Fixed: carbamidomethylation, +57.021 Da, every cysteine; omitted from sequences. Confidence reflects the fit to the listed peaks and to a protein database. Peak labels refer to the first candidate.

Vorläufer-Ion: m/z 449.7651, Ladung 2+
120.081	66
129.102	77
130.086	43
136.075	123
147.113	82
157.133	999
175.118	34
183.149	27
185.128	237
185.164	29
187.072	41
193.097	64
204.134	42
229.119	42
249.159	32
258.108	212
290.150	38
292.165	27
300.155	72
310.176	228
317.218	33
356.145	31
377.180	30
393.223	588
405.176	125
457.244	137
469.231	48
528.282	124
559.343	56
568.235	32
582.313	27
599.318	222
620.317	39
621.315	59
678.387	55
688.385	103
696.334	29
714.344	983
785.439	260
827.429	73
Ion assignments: 129.10 [y_1-H2O] | 130.09 [y_1-NH3] | 147.11 [y_1] | 183.15 [a_2] | 204.13 [y_2] | 317.22 [y_3] | 356.15 [PEE internal] | 393.22 [y_7^2+] | 469.23 [b_4] | 559.34 [y_5] | 582.31 [b_5] | 688.39 [y_6] | 785.44 [y_7]
Best hit: IPEEILGK (99%)
Mods: none | Calculated mass: 897.5171 Da | Error: -1.7 ppm | Bonds covered: 7 of 7 | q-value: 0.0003 | Precursor neutral mass: 897.516 Da
Probable second peptide in the scan: ALDAAFYK (2+), giving 185.13 [b_2] | 300.16 [b_3] | 310.18 [y_2] | 457.24 [y_3] | 528.28 [y_4] | 599.32 [y_5] | 714.34 [y_6] | 827.43 [y_7]

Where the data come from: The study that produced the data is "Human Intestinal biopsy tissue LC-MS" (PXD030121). Sample origin: Homo sapiens. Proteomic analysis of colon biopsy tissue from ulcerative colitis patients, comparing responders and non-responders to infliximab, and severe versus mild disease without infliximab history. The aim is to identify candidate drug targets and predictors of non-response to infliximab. Experimental condition: material: colon biopsy tissue; clinical group: severe ulcerative colitis; treatment: none (no infliximab history). Protein digestion was performed with trypsin. Run on Orbitrap Exploris 480, fragmented with HCD.